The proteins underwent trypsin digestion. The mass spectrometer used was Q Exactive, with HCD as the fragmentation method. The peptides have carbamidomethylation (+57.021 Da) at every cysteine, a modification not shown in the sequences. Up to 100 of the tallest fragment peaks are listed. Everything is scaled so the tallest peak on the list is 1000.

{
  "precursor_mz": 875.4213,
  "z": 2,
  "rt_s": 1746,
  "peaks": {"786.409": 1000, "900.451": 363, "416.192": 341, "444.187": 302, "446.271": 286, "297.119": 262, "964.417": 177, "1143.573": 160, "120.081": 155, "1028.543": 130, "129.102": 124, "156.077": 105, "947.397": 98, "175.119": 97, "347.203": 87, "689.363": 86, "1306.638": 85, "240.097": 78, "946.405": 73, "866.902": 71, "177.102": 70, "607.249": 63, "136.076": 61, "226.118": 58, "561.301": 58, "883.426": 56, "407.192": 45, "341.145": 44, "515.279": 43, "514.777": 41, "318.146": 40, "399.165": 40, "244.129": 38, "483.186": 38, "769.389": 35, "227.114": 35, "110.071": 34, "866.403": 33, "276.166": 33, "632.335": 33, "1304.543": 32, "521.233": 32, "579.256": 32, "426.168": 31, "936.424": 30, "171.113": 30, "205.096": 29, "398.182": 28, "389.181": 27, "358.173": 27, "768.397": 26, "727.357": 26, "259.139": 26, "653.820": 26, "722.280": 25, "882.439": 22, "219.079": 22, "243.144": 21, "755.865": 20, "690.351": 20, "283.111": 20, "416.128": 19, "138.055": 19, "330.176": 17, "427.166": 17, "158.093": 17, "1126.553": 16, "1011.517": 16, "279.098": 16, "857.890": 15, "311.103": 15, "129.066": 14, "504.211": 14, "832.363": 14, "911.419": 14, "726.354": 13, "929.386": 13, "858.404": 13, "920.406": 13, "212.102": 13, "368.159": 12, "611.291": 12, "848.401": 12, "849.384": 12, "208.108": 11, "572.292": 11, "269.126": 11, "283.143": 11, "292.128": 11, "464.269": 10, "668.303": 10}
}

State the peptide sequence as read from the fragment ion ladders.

Precursor record: m/z 875.4213 | charge 2+ | neutral mass 1748.828 Da.

y ladder, read from the C-terminal end, beginning with water plus a proton (19.018):
y1 175.119: +156.101 = R
y2 276.166: +101.047 = T
y3 347.203: +71.037 = A
y4 446.271: +99.068 = V
y5 561.301: +115.030 = D
y6 632.335: +71.034 = A
y7 689.363: +57.028 = G
y8 786.409: +97.046 = P
y9 900.451: +114.042 = N
y10 1028.543: +128.092 = K
y11 1143.573: +115.030 = D
y12 1306.638: +163.065 = Y
Taking the last y ion from MH+ leaves 443.20 = a gap of unknown composition

b series, reading in from the N-terminus, initial value a proton (1.007):
b(n) 240.097: +239.090 = a gap of unknown composition
b(n) 297.119: +57.022 = G
b(n) 444.187: +147.068 = F
b(n) 607.249: +163.062 = Y
b(n) 722.280: +115.031 = D
b(n) 964.417: +242.137 = a gap that could be E + L/I, or K + N
b(n) 1304.543: +340.126 = a gap of unknown composition

What the steps support is [239.090 Da]GFYDKNPGADVATR; they leave the rest open.

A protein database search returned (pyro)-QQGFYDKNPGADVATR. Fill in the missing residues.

- (pyro)-QQ: calculated 239.091, observed 239.090
The whole peptide comes to 1748.812 Da, against 1748.828 measured.

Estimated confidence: fairly confident, 90%
Peak assignments: 120.081 [imm F] | 129.066 [int. GA] | 136.076 [imm Y] | 158.093 [y1-NH3] | 171.113 [int. VA] | 175.119 [y1] | 177.102 [int. GF-CO] | 205.096 [int. GF] | 212.102 [a2] | 226.118 [int. PGA] | 240.097 [b2] | 243.144 [int. KN] | 244.129 [int. DK] | 259.139 [y2-NH3] | 269.126 [a3] | 276.166 [y2] | 279.098 [int. YD] | 297.119 [b3] | 330.176 [y3-NH3] | 341.145 [int. PGAD] | 347.203 [y3] | 358.173 [int. DKN] | 368.159 [int. GFY] | 407.192 [int. YDK] | 416.192 [a4] | 426.168 [int. FYD] | 444.187 [b4] | 446.271 [y4] | 483.186 [int. GFYD] | 514.777 [y10^2] | 515.279 [y10^2 iso1] | 521.233 [int. YDKN] | 561.301 [y5] | 572.292 [y11^2] | 579.256 [a5] | 607.249 [b5] | 632.335 [y6] | 653.820 [y12^2] | 689.363 [y7] | 722.280 [b6] | 727.357 [y13^2] | 755.865 [y14^2] | 768.397 [y8-H2O] | 769.389 [y8-NH3] | 786.409 [y8] | 832.363 [b7-H2O] | 866.403 [parent-H2O^2] | 866.902 [parent-NH3^2] | 882.439 [y9-H2O] | 883.426 [y9-NH3] | 900.451 [y9] | 936.424 [a8] | 946.405 [b8-H2O] | 964.417 [b8] | 1011.517 [y10-NH3] | 1028.543 [y10] | 1126.553 [y11-NH3] | 1143.573 [y11] | 1304.543 [b12] | 1306.638 [y12]